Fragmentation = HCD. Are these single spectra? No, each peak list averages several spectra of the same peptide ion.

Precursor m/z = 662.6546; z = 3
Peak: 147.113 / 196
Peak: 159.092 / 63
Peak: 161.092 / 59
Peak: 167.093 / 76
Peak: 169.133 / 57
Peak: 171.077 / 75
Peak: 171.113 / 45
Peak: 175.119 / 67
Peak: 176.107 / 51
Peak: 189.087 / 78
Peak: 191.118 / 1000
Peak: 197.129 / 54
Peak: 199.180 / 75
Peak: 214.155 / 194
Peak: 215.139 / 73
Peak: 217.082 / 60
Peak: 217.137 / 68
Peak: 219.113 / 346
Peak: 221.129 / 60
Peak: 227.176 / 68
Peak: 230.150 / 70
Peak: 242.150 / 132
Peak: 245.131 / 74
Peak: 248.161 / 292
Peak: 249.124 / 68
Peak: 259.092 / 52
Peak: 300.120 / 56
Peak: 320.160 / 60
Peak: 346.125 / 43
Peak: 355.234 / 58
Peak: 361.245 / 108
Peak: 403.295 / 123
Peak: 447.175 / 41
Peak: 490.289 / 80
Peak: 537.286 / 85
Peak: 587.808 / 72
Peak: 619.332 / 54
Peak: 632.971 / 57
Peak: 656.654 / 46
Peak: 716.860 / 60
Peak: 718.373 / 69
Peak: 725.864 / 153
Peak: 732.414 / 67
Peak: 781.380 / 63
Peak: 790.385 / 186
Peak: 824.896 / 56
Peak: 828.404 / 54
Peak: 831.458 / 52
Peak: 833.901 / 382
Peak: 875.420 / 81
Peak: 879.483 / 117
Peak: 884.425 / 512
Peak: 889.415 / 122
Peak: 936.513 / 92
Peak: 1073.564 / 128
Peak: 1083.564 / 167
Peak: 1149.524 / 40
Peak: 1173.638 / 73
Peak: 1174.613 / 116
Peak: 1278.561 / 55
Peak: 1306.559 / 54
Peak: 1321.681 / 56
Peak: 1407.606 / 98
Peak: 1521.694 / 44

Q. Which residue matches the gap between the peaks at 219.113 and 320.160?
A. Taking the difference yields 101.047, in agreement with threonine (T), residue mass 101.048.

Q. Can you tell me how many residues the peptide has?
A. Residue count: 16.

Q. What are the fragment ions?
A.
y1 +K: 147.11
y2 +T: 248.16
y3 +L: 361.25
y4 +E: 490.29
y5 +E: 619.33
y6 +L: 732.41
y7 +F: 879.48
y8 +H[Carbamidomethyl]: 1073.56
y8++: 537.29
y9 +T: 1174.61
y9++: 587.81
y10 +F: 1321.68
y11++ +E: 725.86
y12++ +E: 790.39
y13++ +S: 833.90
y14++ +T: 884.43
b2 +AF: 219.11
b3 +T: 320.16
y2-H2O: 230.15
y11-H2O++: 716.86
y12-H2O++: 781.38
y13-H2O++: 824.90
y14-H2O++: 875.42
a2: 191.12
p-H2O+++: 656.65
internal TS-CO: 161.09
internal TS-H2O: 171.08
internal TS: 189.09
internal LT-H2O: 197.13
internal LT: 215.14
internal SE: 217.08
internal FT-CO: 221.13
internal FT: 249.12
internal EE: 259.09
internal SEE: 346.13
internal TSEE: 447.18

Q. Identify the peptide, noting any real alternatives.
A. AFTSEEFTH[Carbamidomethyl]FLEELTK (high, 99%)

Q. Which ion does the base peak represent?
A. The peak at m/z 191.118 is a2: the first 2 residues (AF), charge 1+, minus CO.